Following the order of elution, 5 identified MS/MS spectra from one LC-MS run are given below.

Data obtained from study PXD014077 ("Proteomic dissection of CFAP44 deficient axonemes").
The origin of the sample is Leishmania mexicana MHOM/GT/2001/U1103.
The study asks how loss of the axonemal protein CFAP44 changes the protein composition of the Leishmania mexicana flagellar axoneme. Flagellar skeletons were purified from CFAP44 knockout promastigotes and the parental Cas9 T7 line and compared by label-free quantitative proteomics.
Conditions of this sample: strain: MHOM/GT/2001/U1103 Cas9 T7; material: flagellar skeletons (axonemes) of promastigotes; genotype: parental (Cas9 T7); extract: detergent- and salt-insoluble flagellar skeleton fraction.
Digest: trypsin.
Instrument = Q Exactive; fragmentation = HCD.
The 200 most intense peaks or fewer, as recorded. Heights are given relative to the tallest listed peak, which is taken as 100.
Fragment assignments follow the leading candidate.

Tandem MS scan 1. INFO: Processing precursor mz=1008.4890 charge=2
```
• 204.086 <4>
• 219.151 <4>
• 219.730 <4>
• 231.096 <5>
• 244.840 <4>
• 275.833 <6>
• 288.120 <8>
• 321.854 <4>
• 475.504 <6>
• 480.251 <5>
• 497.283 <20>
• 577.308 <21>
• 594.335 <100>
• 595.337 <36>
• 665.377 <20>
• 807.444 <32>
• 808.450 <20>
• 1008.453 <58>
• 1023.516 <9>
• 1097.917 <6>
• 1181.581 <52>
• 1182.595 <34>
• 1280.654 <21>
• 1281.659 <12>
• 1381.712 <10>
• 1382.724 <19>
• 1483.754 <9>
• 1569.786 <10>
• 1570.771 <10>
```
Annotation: TE internal = 231.096, TEG internal = 288.120, y4-NH3 = 480.251, y4 = 497.283, y5-NH3 = 577.308, y5 = 594.335, y5 13C = 595.337, y6 = 665.377, y8 = 807.444, y8 13C = 808.450, y10 = 1023.516, y12 = 1181.581, y13 = 1280.654, y13 13C = 1281.659, y14 = 1381.712, y14 13C = 1382.724, y16 = 1569.786
Likeliest peptide: STEGASTTVSATDAAAPPPQR picked at isotope +1 (prob. 90%)
Bond coverage: 9 of 20
Protein's organism: Leishmania mexicana
Measured neutral mass: 2014.963 Da (M+1 peak)

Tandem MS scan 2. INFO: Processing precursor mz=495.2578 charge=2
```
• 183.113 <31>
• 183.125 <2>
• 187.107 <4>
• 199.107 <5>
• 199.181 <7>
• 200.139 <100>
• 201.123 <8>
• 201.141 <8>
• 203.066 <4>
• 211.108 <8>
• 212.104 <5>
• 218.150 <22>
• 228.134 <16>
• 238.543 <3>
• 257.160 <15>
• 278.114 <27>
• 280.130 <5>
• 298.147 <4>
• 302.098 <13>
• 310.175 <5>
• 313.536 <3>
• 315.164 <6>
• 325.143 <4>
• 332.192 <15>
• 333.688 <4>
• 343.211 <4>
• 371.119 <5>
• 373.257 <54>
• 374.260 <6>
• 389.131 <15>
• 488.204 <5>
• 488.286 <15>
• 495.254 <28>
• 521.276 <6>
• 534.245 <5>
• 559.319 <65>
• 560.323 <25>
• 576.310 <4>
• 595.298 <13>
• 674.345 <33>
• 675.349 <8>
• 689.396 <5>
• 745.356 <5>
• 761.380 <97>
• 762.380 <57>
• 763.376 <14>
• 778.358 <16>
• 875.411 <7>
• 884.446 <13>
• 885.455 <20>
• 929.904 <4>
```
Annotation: LS-H2O internal = 183.113, a2 = 200.139, LS internal = 201.123, a2 13C = 201.141, SD internal = 203.066, b2-NH3 = 211.108, b2 = 228.134, y2-NH3 = 257.160, DAD internal = 302.098, b3 = 315.164, y3 = 373.257, y3 13C = 374.260, SDAD internal = 389.131, y4 = 488.286, y5 = 559.319, y5 13C = 560.323, y6 = 674.345, y6 13C = 675.349, y7 = 761.380, y7 13C = 762.380
Likeliest peptide: NLSDADVVR picked at isotope +1 (prob. 99%)
Bond coverage: 5 of 8
Protein's organism: Leishmania mexicana
Measured neutral mass: 988.501 Da (M+1 peak)

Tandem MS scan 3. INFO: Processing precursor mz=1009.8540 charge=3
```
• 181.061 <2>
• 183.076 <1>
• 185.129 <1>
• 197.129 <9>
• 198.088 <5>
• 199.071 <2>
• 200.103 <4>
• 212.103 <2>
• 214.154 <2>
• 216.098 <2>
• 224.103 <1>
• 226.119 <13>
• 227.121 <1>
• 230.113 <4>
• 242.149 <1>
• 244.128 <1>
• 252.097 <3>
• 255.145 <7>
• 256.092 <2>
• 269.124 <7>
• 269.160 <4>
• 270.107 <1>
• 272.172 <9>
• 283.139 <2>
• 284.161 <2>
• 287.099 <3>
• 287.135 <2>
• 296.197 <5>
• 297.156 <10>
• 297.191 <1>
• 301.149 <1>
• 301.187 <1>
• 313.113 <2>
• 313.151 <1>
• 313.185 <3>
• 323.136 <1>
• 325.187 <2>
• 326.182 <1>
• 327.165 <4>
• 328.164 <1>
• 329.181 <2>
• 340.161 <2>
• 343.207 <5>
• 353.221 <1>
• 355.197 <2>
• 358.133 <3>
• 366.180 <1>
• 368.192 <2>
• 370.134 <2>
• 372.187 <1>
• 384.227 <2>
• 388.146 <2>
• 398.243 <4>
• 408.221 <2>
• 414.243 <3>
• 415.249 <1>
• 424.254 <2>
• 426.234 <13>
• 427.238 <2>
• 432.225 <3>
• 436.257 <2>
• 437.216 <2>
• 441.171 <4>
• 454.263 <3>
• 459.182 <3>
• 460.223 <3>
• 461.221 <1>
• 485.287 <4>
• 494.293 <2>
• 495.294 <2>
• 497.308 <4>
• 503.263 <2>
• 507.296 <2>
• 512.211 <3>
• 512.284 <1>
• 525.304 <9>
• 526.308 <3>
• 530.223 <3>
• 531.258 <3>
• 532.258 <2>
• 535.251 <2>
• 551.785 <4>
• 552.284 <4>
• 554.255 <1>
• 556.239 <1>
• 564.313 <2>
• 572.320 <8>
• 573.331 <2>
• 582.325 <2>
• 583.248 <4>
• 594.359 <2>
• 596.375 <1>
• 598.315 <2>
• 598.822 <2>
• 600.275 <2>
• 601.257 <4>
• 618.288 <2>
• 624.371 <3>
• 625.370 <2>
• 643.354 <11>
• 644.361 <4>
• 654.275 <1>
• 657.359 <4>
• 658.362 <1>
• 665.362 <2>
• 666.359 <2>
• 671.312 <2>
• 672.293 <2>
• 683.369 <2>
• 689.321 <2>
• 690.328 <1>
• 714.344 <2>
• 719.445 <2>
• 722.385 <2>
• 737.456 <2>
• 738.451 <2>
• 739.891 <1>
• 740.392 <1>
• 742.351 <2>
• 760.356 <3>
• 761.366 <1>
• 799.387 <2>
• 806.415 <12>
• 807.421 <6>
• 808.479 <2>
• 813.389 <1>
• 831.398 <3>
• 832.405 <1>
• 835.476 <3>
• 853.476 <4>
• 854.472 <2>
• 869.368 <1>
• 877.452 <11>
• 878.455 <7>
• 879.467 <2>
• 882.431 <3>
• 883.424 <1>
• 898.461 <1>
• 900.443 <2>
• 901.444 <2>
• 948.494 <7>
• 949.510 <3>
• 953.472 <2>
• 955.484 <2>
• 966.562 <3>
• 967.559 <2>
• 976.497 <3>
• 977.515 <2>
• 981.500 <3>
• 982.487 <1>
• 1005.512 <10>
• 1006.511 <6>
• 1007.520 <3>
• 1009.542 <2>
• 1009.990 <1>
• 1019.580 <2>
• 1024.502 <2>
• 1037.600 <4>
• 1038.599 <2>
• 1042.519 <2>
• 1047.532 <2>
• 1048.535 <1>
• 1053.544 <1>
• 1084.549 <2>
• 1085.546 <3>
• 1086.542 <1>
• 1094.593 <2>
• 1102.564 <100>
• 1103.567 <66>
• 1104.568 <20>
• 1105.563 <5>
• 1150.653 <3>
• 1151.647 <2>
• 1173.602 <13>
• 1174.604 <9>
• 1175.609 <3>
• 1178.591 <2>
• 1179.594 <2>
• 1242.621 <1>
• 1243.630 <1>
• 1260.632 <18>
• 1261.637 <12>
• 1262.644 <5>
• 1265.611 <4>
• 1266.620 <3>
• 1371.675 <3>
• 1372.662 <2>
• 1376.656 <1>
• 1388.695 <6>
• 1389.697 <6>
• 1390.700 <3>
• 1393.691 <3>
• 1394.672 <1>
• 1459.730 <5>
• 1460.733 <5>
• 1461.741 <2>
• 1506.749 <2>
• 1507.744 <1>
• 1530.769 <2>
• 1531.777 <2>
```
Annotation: LA internal = 185.129, PV internal = 197.129, QS-H2O internal = 198.088, AQ internal = 200.103, b3-H2O = 212.103, QS internal = 216.098, GAP internal = 226.119, GAP internal 13C = 227.121, b3 = 230.113, LAG internal = 242.149, TAA internal = 244.128, y2-NH3 = 255.145, AQS-H2O internal = 269.124, y2 = 272.172, GGGD internal = 287.099, AQS internal = 287.135, PVV internal = 296.197, APGA internal = 297.156, ASAA internal = 301.149, SAPG internal = 313.151, GAPV internal = 325.187, y3-NH3 = 326.182, b4 = 327.165, GTGL internal = 329.181, y3 = 343.207, PVVG internal = 353.221, a5 = 398.243, b5-H2O = 408.221, y4 = 414.243, y4 13C = 415.249, b5 = 426.234, b5 13C = 427.238, PVVGT internal = 454.263, y5 = 485.287, a6 = 497.308, y11^2+ = 503.263, b6-H2O = 507.296, b6 = 525.304, b6 13C = 526.308, PGAAYA internal = 531.258, PGAAYA internal 13C = 532.258, y12^2+ = 551.785, y12^2+ 13C = 552.284, b7-H2O = 564.313, y6 = 572.320, b7 = 582.325, y7 = 643.354, y7 13C = 644.361, b8-H2O = 665.362, b8-H2O 13C = 666.359, b8 = 683.369, b9-H2O = 722.385, y8 = 806.415, y8 13C = 807.421, b10-H2O = 835.476, b10 = 853.476, b10 13C = 854.472, y9 = 877.452, y9 13C = 878.455, y20-H2O^2+ = 900.443, y10 = 948.494, b11 = 966.562, b11 13C = 967.559, y11 = 1005.512, y11 13C = 1006.511, y11 13C2 = 1007.520, b12-H2O = 1019.580, b12 = 1037.600, b12 13C = 1038.599, y12-H2O = 1084.549, y12-NH3 = 1085.546, y12-NH3 13C = 1086.542, y12 = 1102.564, y12 13C = 1103.567, y12 13C2 = 1104.568, y12 13C3 = 1105.563, y13 = 1173.602, y13 13C = 1174.604, y13 13C2 = 1175.609, y14-H2O = 1242.621, y14-H2O 13C = 1243.630, y14 = 1260.632, y14 13C = 1261.637, y14 13C2 = 1262.644, y15-NH3 = 1371.675, y15 = 1388.695, y15 13C = 1389.697, y15 13C2 = 1390.700, y16 = 1459.730, y16 13C = 1460.733, y16 13C2 = 1461.741, y17 = 1530.769, y17 13C = 1531.777
Likeliest peptide: TGAPVVGTGLLAGGGDTAAAQSAPGAAYASAAAPR picked at isotope +2 (prob. 99%)
Bond coverage: 25 of 34
Protein's organism: Leishmania mexicana
Measured neutral mass: 3026.540 Da (M+2 peak)

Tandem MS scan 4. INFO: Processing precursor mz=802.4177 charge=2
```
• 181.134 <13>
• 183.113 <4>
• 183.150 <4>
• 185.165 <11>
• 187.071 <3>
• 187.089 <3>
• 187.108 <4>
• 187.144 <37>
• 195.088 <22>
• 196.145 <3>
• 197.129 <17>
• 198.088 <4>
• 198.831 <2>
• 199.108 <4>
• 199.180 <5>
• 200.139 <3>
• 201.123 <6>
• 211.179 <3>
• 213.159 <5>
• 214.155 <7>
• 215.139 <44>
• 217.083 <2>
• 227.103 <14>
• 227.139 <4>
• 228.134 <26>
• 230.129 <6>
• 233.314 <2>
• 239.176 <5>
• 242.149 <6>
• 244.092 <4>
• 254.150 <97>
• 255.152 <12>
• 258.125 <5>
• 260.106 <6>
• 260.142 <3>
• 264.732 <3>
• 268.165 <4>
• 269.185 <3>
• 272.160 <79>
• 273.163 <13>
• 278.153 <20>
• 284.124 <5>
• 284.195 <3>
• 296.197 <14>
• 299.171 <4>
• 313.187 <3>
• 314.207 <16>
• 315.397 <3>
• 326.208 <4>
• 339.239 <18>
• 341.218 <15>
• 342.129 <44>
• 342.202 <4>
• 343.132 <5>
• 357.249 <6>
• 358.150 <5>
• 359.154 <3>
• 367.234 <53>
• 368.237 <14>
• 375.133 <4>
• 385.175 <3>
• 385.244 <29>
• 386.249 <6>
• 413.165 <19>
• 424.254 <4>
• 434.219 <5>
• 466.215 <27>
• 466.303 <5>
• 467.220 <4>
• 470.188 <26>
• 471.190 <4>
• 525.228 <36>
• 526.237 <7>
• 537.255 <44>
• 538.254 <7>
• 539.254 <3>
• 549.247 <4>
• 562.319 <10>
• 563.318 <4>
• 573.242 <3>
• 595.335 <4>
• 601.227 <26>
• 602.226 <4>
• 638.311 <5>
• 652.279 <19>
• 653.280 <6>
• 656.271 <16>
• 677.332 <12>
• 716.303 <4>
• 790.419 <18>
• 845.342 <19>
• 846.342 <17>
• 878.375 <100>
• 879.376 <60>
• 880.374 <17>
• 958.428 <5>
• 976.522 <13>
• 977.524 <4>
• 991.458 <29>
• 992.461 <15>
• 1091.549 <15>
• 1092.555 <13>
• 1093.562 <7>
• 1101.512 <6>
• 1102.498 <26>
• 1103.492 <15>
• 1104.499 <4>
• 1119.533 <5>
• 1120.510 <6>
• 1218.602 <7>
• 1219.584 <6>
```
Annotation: VT-H2O internal = 183.113, LV-CO internal = 185.165, DA internal = 187.071, TL-CO internal = 187.144, TL-H2O internal = 197.129, PE-CO internal = 199.108, VQ-CO internal = 200.139, VT internal = 201.123, LV internal = 213.159, QL-CO internal = 214.155, TL internal = 215.139, PE internal = 227.103, VQ internal = 228.134, QL internal = 242.149, DAG internal = 244.092, b3-H2O = 254.150, b3-H2O 13C = 255.152, AGM internal = 260.106, y2-H2O = 260.142, b3 = 272.160, b3 13C = 273.163, y2 = 278.153, VTL-H2O internal = 296.197, VTL internal = 314.207, LVQ internal = 341.218, PED internal = 342.129, PED internal 13C = 343.132, a4 = 357.249, b4-H2O = 367.234, b4-H2O 13C = 368.237, DAGM internal = 375.133, b4 = 385.244, b4 13C = 386.249, PEDA internal = 413.165, y4 = 466.215, b5-H2O = 466.303, y4 13C = 467.220, PEDAG internal = 470.188, PEDAG internal 13C = 471.190, y5 = 537.255, y5 13C = 538.254, y5 13C2 = 539.254, PEDAGM internal = 601.227, PEDAGM internal 13C = 602.226, y6 = 652.279, y6 13C = 653.280, y8 = 878.375, y8 13C = 879.376, y8 13C2 = 880.374, y9 = 991.458, y9 13C = 992.461, y10-H2O = 1101.512, y10-NH3 = 1102.498, y10-NH3 13C = 1103.492, y10-NH3 13C2 = 1104.499
Likeliest peptide: AVTLVQLPEDAGMMK picked at isotope +1 (prob. 99%)
Bond coverage: 8 of 14
Protein's organism: Leishmania mexicana
Measured neutral mass: 1602.821 Da (M+1 peak)

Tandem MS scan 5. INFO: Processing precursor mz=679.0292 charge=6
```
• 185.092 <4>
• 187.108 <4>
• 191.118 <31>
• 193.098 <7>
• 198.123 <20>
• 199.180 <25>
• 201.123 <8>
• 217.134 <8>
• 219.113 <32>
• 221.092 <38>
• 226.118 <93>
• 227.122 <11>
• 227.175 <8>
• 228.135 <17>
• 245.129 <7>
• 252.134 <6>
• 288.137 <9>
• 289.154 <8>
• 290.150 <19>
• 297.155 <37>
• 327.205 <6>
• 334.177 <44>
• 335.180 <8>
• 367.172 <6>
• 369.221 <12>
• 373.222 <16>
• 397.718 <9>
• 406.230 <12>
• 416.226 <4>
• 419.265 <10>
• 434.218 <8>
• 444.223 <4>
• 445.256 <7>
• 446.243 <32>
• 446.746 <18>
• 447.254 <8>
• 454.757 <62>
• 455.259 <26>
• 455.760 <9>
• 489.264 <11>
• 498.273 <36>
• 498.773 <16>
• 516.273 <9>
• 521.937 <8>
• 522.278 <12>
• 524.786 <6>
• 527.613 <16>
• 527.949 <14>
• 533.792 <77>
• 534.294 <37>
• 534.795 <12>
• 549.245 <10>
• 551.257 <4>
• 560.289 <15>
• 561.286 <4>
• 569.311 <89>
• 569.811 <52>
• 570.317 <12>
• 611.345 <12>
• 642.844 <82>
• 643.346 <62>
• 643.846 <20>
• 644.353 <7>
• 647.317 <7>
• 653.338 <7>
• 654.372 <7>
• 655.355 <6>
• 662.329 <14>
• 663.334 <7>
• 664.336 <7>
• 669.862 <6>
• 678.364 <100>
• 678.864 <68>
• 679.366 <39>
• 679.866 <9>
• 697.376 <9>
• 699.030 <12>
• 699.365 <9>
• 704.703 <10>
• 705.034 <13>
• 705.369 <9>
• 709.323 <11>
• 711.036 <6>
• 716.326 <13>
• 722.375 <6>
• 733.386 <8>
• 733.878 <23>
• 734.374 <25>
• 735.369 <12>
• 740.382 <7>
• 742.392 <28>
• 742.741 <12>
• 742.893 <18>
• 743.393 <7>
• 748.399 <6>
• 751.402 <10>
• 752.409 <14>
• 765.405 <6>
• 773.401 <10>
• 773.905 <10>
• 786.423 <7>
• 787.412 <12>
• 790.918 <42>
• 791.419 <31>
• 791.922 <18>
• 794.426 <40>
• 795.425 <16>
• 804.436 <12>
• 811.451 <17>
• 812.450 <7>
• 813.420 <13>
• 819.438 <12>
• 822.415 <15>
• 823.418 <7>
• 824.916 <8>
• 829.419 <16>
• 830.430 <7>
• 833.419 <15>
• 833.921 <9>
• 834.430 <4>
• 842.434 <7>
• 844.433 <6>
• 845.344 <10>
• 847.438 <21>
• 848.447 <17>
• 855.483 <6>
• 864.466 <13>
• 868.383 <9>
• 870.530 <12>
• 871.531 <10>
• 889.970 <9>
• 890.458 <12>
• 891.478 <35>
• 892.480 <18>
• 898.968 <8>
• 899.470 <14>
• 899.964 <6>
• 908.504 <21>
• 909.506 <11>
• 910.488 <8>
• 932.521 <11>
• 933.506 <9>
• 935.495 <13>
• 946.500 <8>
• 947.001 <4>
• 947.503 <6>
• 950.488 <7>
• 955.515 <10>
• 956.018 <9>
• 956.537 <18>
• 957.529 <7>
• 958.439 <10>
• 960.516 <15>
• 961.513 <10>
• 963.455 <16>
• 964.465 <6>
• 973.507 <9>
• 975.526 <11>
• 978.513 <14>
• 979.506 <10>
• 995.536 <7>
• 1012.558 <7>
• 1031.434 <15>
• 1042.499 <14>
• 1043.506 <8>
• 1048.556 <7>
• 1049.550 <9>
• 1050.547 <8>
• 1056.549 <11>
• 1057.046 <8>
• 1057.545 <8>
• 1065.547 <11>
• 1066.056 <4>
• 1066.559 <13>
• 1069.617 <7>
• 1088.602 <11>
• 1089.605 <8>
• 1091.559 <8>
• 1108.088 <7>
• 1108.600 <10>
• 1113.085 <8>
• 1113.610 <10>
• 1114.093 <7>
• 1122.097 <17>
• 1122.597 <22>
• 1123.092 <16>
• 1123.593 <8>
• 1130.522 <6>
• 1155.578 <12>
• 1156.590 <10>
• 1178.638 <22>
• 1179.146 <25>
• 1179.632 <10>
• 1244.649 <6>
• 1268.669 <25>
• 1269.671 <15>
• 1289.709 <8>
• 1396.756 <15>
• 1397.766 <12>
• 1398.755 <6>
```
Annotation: SP internal = 185.092, AF-CO internal = 191.118, a2 = 193.098, PQ-CO internal = 198.123, LI-CO internal = 199.180, IS internal = 201.123, AF internal = 219.113, b2 = 221.092, PQ internal = 226.118, PQ internal 13C = 227.122, LI internal = 227.175, LM internal = 245.129, AFA internal = 290.150, PQA internal = 297.155, b3 = 334.177, b3 13C = 335.180, SAAH internal = 367.172, y3 = 373.222, y7-NH3^2+ = 397.718, y7^2+ = 406.230, a4 = 419.265, PQAF internal = 444.223, PPHI internal = 445.256, y8-NH3^2+ = 446.243, y8-NH3^2+ 13C = 446.746, b4 = 447.254, y8^2+ = 454.757, y8^2+ 13C = 455.259, y8^2+ 13C2 = 455.760, y9-H2O^2+ = 489.264, y9^2+ = 498.273, y9^2+ 13C = 498.773, y10-H2O^2+ = 524.786, y15^3+ = 527.613, y15^3+ 13C = 527.949, y10^2+ = 533.792, y10^2+ 13C = 534.294, y10^2+ 13C2 = 534.795, y11^2+ = 569.311, y11^2+ 13C = 569.811, y11^2+ 13C2 = 570.317, y12^2+ = 642.844, y12^2+ 13C = 643.346, y12^2+ 13C2 = 643.846, y12^2+ 13C3 = 644.353, PPHIDS internal = 647.317, y6-NH3 = 697.376, y20^3+ = 704.703, y20^3+ 13C = 705.034, y20^3+ 13C2 = 705.369, y14-H2O^2+ = 733.386, y14-NH3^2+ = 733.878, y14-NH3^2+ 13C = 734.374, y14^2+ = 742.392, y14^2+ 13C = 742.893, y14^2+ 13C2 = 743.393, b21^3+ = 748.399, b15-NH3^2+ = 787.412, y15^2+ = 790.918, y15^2+ 13C = 791.419, y15^2+ 13C2 = 791.922, y7-NH3 = 794.426, y7-NH3 13C = 795.425, y7 = 811.451, y7 13C = 812.450, b8 = 813.420, y16-H2O^2+ = 847.438, b16^2+ = 864.466, y8-NH3 = 891.478, y8-NH3 13C = 892.480, y8 = 908.504, y8 13C = 909.506, y18-H2O^2+ = 960.516, b18^2+ = 978.513, y9 = 995.536, b10 = 1042.499, b10 13C = 1043.506, y10-H2O = 1048.556, y10-NH3 = 1049.550, y10-NH3 13C = 1050.547, y20^2+ = 1056.549, y20^2+ 13C = 1057.046, y20^2+ 13C2 = 1057.545, b20^2+ = 1065.547, b20^2+ 13C = 1066.056, b20^2+ 13C2 = 1066.559, b21-H2O^2+ = 1113.085, b21^2+ = 1122.097, b21^2+ 13C = 1122.597, b21^2+ 13C2 = 1123.092, b21^2+ 13C3 = 1123.593, b11 = 1155.578, b11 13C = 1156.590, b22^2+ = 1178.638, b22^2+ 13C = 1179.146, b12 = 1268.669, b12 13C = 1269.671, b13 = 1396.756, b13 13C = 1397.766
Likeliest peptide: YGLISAAHNDLLKPPHIDSSLLMPQAFAASPPANRPTR picked at isotope +2 (prob. 99%)
Bond coverage: 22 of 37
Protein's organism: Leishmania mexicana
Measured neutral mass: 4068.132 Da (M+2 peak)